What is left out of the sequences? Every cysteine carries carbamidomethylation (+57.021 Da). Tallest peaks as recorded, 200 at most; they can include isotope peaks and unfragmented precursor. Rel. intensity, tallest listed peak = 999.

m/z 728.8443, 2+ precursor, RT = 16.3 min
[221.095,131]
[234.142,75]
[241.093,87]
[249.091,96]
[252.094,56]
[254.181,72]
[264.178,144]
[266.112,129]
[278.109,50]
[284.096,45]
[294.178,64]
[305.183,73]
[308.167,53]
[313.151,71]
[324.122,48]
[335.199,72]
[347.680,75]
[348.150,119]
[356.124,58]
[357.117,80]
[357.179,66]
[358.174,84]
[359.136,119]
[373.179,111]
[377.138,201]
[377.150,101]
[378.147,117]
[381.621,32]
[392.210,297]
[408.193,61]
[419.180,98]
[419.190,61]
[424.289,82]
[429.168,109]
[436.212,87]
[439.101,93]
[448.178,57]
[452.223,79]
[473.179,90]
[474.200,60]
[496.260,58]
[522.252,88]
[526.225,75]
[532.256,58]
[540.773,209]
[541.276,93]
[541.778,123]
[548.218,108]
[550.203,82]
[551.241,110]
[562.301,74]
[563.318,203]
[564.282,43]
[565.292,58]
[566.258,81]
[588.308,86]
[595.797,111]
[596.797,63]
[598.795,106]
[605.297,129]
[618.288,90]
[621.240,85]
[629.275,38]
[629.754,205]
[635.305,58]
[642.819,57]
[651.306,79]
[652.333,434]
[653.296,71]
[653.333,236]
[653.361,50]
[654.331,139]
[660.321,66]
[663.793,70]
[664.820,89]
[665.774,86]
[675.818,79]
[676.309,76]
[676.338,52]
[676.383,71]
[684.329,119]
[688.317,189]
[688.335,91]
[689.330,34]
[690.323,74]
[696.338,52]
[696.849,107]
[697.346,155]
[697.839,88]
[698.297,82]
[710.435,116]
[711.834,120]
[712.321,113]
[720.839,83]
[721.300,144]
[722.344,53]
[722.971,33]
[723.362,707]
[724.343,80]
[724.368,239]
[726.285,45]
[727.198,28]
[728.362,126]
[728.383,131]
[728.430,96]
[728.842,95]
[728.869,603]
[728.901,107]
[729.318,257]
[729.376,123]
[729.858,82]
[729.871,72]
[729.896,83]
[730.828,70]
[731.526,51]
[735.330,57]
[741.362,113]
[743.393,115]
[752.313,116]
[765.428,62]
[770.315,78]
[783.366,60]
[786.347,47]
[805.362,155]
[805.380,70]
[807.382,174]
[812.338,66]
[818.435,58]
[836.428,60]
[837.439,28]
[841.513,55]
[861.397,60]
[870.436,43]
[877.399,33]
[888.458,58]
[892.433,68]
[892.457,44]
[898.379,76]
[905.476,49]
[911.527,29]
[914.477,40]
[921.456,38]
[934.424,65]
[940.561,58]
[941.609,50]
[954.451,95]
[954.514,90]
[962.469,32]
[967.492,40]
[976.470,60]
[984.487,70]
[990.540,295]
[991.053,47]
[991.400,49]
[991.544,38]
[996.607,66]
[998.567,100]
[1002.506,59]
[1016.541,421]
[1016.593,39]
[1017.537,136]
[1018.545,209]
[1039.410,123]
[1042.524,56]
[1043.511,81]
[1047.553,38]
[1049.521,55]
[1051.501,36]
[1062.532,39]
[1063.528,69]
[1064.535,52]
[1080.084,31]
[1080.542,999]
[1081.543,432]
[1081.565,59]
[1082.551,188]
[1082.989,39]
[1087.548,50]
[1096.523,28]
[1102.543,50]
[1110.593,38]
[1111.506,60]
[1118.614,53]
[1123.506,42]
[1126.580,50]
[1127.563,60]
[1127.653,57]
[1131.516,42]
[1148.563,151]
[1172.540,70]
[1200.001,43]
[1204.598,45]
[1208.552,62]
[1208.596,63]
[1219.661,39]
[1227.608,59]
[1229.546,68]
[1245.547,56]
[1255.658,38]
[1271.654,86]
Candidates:
  M[Oxidation]TQPM[Oxidation]IAPYSASK, confident, 99%
Elemental formula: C62H101N15O21S2 | Precursor error: +0.2 ppm | Explained intensity: 34% | Bond coverage: 9 of 12 | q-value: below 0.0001 | Protein's organism: Mus musculus | Measured neutral mass: 1455.674 Da
Annotated peaks: 234.142 y2 +SK, 305.183 y3 +A, 392.210 y4 +S, 652.333 y6 +PY, 723.362 y7 +A, 1080.542 y10 +PM[Oxidation]I, 540.773 y10++, 1208.596 y11 +Q, 249.091 b2 +M[Oxidation]T, 377.150 b3 +Q, 474.200 b4 +P, 621.240 b5 +M[Oxidation], 805.362 b7 +IA, 635.305 y6-NH3, 818.435 y8-H2O, 1016.541 y10-CH4SO, 1062.532 y10-H2O, 1063.528 y10-NH3, 532.256 y10-NH3++, 595.797 y11-H2O++, 313.151 b3-CH4SO, 359.136 b3-H2O, 741.362 b7-CH4SO, 221.095 a2, 696.849 precursor-CH4SO++, 728.842 precursor++, 419.190 internal APYS, 689.330 internal PM[Oxidation]IAPY, 541.276 y10++ iso1, 541.778 y10++ iso2, 653.333 y6 iso1, 654.331 y6 iso2, 697.346 precursor-CH4SO++ iso1, 724.368 y7 iso1, 1017.537 y10-CH4SO iso1, 1064.535 y10-NH3 iso1, 1081.543 y10 iso1, 1082.551 y10 iso2

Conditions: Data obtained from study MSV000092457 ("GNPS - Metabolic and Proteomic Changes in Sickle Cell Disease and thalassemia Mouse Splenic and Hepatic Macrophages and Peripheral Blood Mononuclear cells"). The sample was obtained from Mus musculus. Sample conditions: material: spleen macrophages; health: beta-thalassemia; genotype: Hbbth3/+ (heterozygous beta1/beta2 globin deletion). Peptides were generated by digestion with trypsin. The experiment used timsTOF Pro 2 as its mass spectrometer.